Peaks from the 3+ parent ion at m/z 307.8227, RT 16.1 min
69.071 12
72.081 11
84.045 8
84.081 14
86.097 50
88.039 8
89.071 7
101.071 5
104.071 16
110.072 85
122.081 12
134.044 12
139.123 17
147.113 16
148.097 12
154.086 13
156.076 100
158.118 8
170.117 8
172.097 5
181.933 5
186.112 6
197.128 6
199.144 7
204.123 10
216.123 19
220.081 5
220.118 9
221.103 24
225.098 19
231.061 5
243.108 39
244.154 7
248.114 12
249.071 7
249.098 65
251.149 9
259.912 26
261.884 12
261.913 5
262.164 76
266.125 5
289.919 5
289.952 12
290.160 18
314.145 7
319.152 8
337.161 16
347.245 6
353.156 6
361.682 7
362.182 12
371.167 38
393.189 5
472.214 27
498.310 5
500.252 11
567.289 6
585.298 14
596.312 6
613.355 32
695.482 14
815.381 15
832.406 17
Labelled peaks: 156.076 y1; 110.072 imm H; 86.097 imm L/I; 243.108 y2; 371.167 y4; 472.214 y5; 225.098 y2-H2O; 832.406 y8-H2O; 337.161 b3; 585.298 y6; 251.149 int(HL); 84.045 imm Q-NH3; 319.152 b3-H2O; 361.682 y7++; 314.145 y3; 567.289 y6-H2O; 353.156 y4-H2O; 266.125 int(QH); 101.071 imm Q
ID: AQHLTGASH
How sure: near certain, 99%
Elemental formula: C38H60N14O13; Calculated mass: 920.4464 Da; Share of listed intensity explained: 43%; Bond coverage: 7 of 8; Protein match: Ectopic P granules protein 5 homolog (EPG5, Q9HCE0); Measured neutral mass: 920.446 Da

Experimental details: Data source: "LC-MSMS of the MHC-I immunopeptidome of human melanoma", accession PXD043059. This one is from Homo sapiens. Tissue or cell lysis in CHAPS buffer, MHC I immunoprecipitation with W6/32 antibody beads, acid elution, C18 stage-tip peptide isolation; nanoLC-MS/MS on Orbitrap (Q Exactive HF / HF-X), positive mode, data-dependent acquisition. Conditions of this sample: extract: MHC class I immunoprecipitated peptides. No enzymatic digestion preceded the measurement of these peptides.